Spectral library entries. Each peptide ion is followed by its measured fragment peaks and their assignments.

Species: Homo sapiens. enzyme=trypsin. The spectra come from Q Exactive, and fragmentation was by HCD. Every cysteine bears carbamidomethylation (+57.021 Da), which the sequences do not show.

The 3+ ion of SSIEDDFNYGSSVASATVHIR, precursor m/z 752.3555
[
1347.693 → 17 = y13+
1302.620 → 19
1301.625 → 17
1231.596 → 24
1230.594 → 22
1222.563 → 17
1184.637 → 69 = y12+
1173.564 → 19
1127.618 → 23 = y11+
1092.552 → 21
1086.534 → 46
1040.583 → 30 = y10+
1029.514 → 27
978.527 → 14
972.493 → 53
953.550 → 22 = y9+
918.543 → 35
875.439 → 17
872.468 → 26
865.446 → 18
854.483 → 100 = y8+
847.501 → 18
818.423 → 13
783.448 → 72 = y7+
782.335 → 19
696.416 → 23 = y6+
671.351 → 28
666.356 → 21
625.381 → 24 = y5+
486.751 → 26
470.189 → 17
441.244 → 21
433.151 → 21
425.263 → 26 = y3+
423.234 → 14
313.150 → 16
290.132 → 41
288.202 → 16 = y2+
270.145 → 43 = b3-H2O+
262.118 → 15
261.159 → 15
258.108 → 15
243.132 → 19
233.165 → 29
228.134 → 20
226.119 → 55
215.138 → 15
213.159 → 16
201.123 → 22
201.087 → 55
185.165 → 18
175.119 → 40 = y1+
175.071 → 15 = b2+
173.128 → 19
173.092 → 34
159.092 → 23
155.081 → 20
147.112 → 24
147.076 → 19 = a2+
136.076 → 38 = imm Y
130.086 → 13
129.102 → 30
129.066 → 15
120.081 → 61 = imm F
]
Confidence: 0.99

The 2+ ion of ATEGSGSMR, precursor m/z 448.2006
[
768.403 → 10
750.391 → 22
748.373 → 9
723.310 → 53 = y7+
722.393 → 15
721.383 → 11
720.379 → 11
705.300 → 10 = y7-H2O+
635.289 → 71
633.245 → 32
621.349 → 29
607.296 → 26
594.267 → 68 = y6+
593.351 → 15
562.274 → 12
537.248 → 12 = y5+
522.221 → 30
508.264 → 14
498.754 → 10
486.291 → 32
450.212 → 15 = y4+
409.195 → 68
392.172 → 15
391.183 → 41
375.698 → 11
374.689 → 9
362.027 → 71
361.027 → 42
360.030 → 28
359.028 → 9
355.125 → 31
318.148 → 36
306.159 → 10 = y2+
304.151 → 22
297.180 → 33
294.168 → 19
277.140 → 13
276.156 → 54
260.197 → 46
258.145 → 77
254.635 → 10
245.077 → 11
244.093 → 20
240.134 → 15
227.103 → 20
227.066 → 42
226.083 → 9
217.082 → 11
211.009 → 19
203.102 → 10
199.071 → 23
181.061 → 43
175.119 → 35 = y1+
173.092 → 21 = b2+
167.081 → 12
167.055 → 12
158.092 → 10 = y1-NH3+
155.081 → 24 = b2-H2O+
149.023 → 39
147.113 → 96
145.097 → 22 = a2+
136.076 → 16
130.086 → 72
129.102 → 100
]
Confidence: 0.99

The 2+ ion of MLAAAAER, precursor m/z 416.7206
[
701.395 → 22 = y7+
645.261 → 3
617.361 → 3
607.145 → 2
605.268 → 3
588.310 → 100 = y6+
574.223 → 2
517.274 → 27 = y5+
506.282 → 9
500.233 → 2
494.426 → 2
483.640 → 2
458.231 → 4
446.235 → 15 = y4+
446.003 → 2
440.260 → 7
429.206 → 4 = y4-NH3+
414.203 → 2
389.249 → 9
375.198 → 7 = y3+
371.193 → 2
358.173 → 7 = y3-NH3+
356.193 → 3
316.169 → 8 = b3+
308.862 → 2
304.160 → 2 = y2+
299.171 → 3
288.204 → 4
287.134 → 7 = y2-NH3+
272.171 → 4
269.125 → 2
246.145 → 9
245.131 → 20 = b2+
235.118 → 3
233.114 → 2
229.117 → 18
228.134 → 26
226.119 → 3
217.137 → 93 = a2+
217.115 → 4
214.119 → 5 = internal AAA
211.108 → 2
201.123 → 2
201.086 → 2 = internal AE
199.180 → 3
185.165 → 4
185.129 → 4 = internal LA
183.113 → 5
183.077 → 3 = internal AE-H2O
175.119 → 30 = y1+
172.115 → 30
172.101 → 3
171.113 → 11
169.133 → 2
158.093 → 5 = y1-NH3+
157.133 → 3 = internal LA-CO
155.081 → 2
147.113 → 3
143.118 → 15
143.082 → 2 = internal AA
136.076 → 6
130.086 → 5
129.102 → 4
120.081 → 2
]
Confidence: 0.99